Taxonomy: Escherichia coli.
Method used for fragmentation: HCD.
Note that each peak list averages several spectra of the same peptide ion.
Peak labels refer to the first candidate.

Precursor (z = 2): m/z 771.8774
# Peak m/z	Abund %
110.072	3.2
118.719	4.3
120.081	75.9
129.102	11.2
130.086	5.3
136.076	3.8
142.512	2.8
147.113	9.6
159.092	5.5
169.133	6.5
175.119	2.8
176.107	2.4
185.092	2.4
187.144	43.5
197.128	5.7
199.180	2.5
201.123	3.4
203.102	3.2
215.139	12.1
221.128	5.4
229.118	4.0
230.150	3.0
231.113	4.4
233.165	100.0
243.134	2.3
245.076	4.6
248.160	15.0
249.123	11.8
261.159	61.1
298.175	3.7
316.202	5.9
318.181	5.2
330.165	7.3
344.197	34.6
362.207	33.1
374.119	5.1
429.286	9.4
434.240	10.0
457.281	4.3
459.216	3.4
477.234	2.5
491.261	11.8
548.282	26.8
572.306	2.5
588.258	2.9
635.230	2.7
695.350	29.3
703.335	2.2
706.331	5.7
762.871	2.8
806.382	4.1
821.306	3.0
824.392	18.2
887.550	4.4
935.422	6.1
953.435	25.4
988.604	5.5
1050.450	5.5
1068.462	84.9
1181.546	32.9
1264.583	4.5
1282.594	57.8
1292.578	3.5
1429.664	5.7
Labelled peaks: 147.113 [y(1) +K], 248.160 [y(2) +T], 434.240 [y(3) +W], 491.261 [y(4) +G], 548.282 [y(5) +G], 695.350 [y(6) +F], 824.392 [y(7) +E], 953.435 [y(8) +E], 1068.462 [y(9) +D], 1181.546 [y(10) +I], 1282.594 [y(11) +T], 1429.664 [y(12) +F], 261.159 [b(2) +LF], 362.207 [b(3) +T], 129.102 [y(1)-H2O], 130.086 [y(1)-NH3], 230.150 [y(2)-H2O], 806.382 [y(7)-H2O], 935.422 [y(8)-H2O], 1050.450 [y(9)-H2O], 1264.583 [y(11)-H2O], 706.331 [y(12)-H2O^2], 344.197 [b(3)-H2O], 457.281 [b(4)-H2O], 572.306 [b(5)-H2O], 233.165 [a(2)], 762.871 [precursor-H2O^2], 187.144 [internal TI-CO], 197.128 [internal TI-H2O], 201.123 [internal ID-CO], 215.139 [internal TI], 221.128 [internal FT-CO], 229.118 [internal ID], 231.113 [internal FT-H2O], 245.076 [internal DE], 249.123 [internal FT], 330.165 [internal TID], 374.119 [internal DEE], 477.234 [internal FTID], 120.081 [immonium F], 159.092 [immonium W]
Top candidate: LFTIDEEFGGWTK (almost certain)
Matched intensity: 90% | Cleavages seen: 12 of 12 | Protein: Sulfate-binding protein (sbp, P0AG78) | Position in protein: 299-311 | Order not shown by the fragments: none